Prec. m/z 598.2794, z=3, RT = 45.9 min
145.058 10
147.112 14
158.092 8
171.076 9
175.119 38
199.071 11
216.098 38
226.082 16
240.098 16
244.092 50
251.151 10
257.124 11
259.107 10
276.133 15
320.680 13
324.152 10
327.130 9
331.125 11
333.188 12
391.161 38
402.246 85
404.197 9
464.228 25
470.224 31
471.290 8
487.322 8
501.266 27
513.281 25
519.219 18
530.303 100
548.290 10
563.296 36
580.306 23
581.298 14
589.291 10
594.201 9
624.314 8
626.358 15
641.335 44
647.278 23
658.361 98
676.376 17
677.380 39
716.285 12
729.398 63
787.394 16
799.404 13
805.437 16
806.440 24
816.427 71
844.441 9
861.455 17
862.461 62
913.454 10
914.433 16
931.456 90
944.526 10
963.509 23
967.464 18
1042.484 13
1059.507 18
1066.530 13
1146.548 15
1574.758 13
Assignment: NEFQQSQDSAQQGGLR
Confidence: confident, 99%
Could also be: none
Modifications: none; Molecular formula: C72H113N25O29; Calculated monoisotopic mass: 1791.8136 Da; Precursor mass error: +1.5 ppm; Intensity explained: 59%; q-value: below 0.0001; Neutral mass: 1791.816 Da
Fragment annotation: 530.303 [y5]; 658.361 [y6]; 931.456 [y9]; 402.246 [y4]; 816.427 [y8]; 729.398 [y7]; 244.092 [b2]; 641.335 [y6-NH3]; 391.161 [b3]; 216.098 [a2]; 175.119 [y1]; 513.281 [y5-NH3]; 647.278 [b5]; 519.219 [b4]; 1059.507 [y10]; 914.433 [y9-NH3]; 226.082 [b2-H2O]; 1146.548 [y11]; 276.133 [internal-FQ]; 799.404 [y8-NH3]; 1042.484 [y10-NH3]; 331.125 [internal-SQD]; 257.124 [internal-QQ]; 913.454 [y9-H2O]; 158.092 [y1-NH3]

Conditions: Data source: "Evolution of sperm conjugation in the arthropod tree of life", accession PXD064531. Conditions of this sample: organism: Cuerna striata; material: spermatostyles (pooled from several males); extract: SDS-PAGE gel slice, in-gel tryptic digest; fraction: gel slice 2. The digest was prepared with trypsin. Instrument | Orbitrap Fusion Lumos.